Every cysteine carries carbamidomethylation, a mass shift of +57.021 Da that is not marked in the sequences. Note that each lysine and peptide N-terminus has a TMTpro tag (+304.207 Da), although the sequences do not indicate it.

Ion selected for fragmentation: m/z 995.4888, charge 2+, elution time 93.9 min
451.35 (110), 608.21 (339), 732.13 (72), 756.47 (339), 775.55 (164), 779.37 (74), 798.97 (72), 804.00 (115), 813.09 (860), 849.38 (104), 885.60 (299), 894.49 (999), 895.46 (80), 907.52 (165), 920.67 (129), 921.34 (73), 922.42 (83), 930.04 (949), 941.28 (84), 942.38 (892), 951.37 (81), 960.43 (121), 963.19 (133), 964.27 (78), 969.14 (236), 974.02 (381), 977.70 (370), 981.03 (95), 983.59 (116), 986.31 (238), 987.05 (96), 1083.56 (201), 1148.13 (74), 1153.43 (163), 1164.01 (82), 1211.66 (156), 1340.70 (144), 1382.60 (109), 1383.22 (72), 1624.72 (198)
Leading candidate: DTSPGSAYQEGGGLYAL
Conf.: high
Next best: none
Source protein: 26S proteasome non-ATPase regulatory subunit 1 (PSMD1, Q99460)
Residues: 430-446
Marked peaks: 608.21 (b3) | 779.37 (y8) | 849.38 (b6) | 907.52 (y9) | 920.67 (b7) | 986.31 (parent-H2O++) | 1083.56 (b8) | 1211.66 (b9) | 1340.70 (b10) | 1382.60 (y14) | 1624.72 (b14)

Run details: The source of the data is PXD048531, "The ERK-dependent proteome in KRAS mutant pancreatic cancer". Species: Homo sapiens. Recorded for this sample: material: cultured cells; health: pancreatic ductal adenocarcinoma (KRAS mutant); extract: total peptides (global proteome); multiplexed conditions: SCH772984 1 uM vs vehicle (DMSO), 1 h and 24 h; fraction: 8. Proteins were digested with trypsin. Instrument: Orbitrap Fusion Lumos (fragmentation by CID). Fragment m/z values are accurate only to about 0.5.